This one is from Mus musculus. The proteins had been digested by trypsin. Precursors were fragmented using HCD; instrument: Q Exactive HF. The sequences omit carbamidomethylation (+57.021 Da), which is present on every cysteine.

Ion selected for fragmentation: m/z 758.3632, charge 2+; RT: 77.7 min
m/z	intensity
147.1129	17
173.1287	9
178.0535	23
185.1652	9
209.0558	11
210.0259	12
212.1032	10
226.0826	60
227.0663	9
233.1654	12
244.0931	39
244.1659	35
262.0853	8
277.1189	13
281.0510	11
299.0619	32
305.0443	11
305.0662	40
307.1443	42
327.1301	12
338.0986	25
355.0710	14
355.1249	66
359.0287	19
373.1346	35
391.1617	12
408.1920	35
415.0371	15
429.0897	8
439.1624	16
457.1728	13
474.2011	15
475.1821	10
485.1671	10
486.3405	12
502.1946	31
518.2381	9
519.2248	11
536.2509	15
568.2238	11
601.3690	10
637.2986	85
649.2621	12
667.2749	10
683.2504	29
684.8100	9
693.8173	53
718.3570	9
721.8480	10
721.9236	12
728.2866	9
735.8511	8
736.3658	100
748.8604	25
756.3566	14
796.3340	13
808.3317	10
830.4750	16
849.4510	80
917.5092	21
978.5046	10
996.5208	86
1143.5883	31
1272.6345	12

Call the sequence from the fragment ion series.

The precursor ion at m/z 758.3632 carries charge 2+, so its neutral mass is 1514.712 Da.

For the y series, read from the C-terminus and start from water plus a proton (19.018):
y1 147.1129: +128.0951 = K
y2 307.1443: +160.0314 = C(+57.02)
y3 408.1920: +101.0477 = T
y4 536.2509: +128.0589 = Q
y5 637.2986: +101.0477 = T
y6 736.3658: +99.0672 = V
y7 849.4510: +113.0852 = L/I
y8 996.5208: +147.0698 = F
y9 1143.5883: +147.0675 = F
y10 1272.6345: +129.0462 = E
Gap from the last y ion to MH+: 243.08 = tentatively D + Q, or E + N, or G + W, order unknown

From the N-terminus, the b series, with one proton (1.007) as its origin:
b2 244.0931: +243.0858 = tentatively D + Q, or E + N, or G + W, order unknown
b3 373.1346: +129.0415 = E
b5 667.2749: +294.1403 = a mass that would fit F + F

Combined: {243.0858}EFFLVTQTCK. These steps give only the mass of each gap. Mass does not tell L from I, so L stands for either.

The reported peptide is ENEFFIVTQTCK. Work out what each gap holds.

EN weighs 243.086, for the gap of 243.0858.
Its calculated mass is 1514.708 Da, and the precursor gives 1514.712.

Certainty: confident
Fragment assignments:
- 147.1129: y1
- 226.0826: b2-H2O
- 227.0663: b2-NH3
- 244.0931: b2
- 262.0853: int. TC
- 277.1189: int. EF
- 307.1443: y2
- 355.1249: b3-H2O
- 373.1346: b3
- 391.1617: y3-NH3
- 408.1920: y3
- 502.1946: b4-H2O
- 518.2381: y4-H2O
- 519.2248: y4-NH3
- 536.2509: y4
- 637.2986: y5
- 649.2621: b5-H2O
- 667.2749: b5
- 718.3570: y6-H2O
- 736.3658: y6
- 849.4510: y7
- 978.5046: y8-H2O
- 996.5208: y8
- 1143.5883: y9
- 1272.6345: y10